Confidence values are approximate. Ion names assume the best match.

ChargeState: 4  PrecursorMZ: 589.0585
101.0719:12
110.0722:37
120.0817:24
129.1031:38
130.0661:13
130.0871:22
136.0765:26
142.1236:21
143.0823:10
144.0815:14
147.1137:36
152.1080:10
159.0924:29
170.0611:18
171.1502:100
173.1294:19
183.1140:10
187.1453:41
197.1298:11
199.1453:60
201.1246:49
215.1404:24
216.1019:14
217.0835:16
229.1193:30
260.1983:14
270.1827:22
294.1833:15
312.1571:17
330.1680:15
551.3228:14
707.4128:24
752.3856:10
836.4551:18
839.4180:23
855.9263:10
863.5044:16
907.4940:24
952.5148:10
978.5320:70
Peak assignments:
y1: 147.1137
y2: 260.1983
y3++: 187.1453
y14++: 855.9263
b2: 215.1404
b3: 330.1680
y1-H2O: 129.1031
y1-NH3: 130.0871
b2-H2O: 197.1298
b3-H2O: 312.1571
immonium Q: 101.0719
immonium H: 110.0722
immonium Y: 136.0765
Top candidate: LTDLTVGHENYINHMNQILK - strong
Mods: none
Mass error: +6.5 ppm
Explained intensity: 31%
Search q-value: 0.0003
Taxon: Candida albicans
Measured neutral mass: 2352.205 Da
Further peaks fit a co-eluting peptide: VVAAEGVGSLFK (2+, m/z 588.84): b2 199.1453, b3 270.1827, y2 294.1833, y5 551.3228, y7 707.4128, y8 836.4551, y9 907.4940, y10 978.5320

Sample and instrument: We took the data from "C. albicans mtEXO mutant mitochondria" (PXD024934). The material is from Candida albicans. Sample details: material: isolated mitochondria; extract: FASP trypsin digest. The protease used was trypsin. Instrument used: LTQ Orbitrap Elite. Fragmentation used: HCD.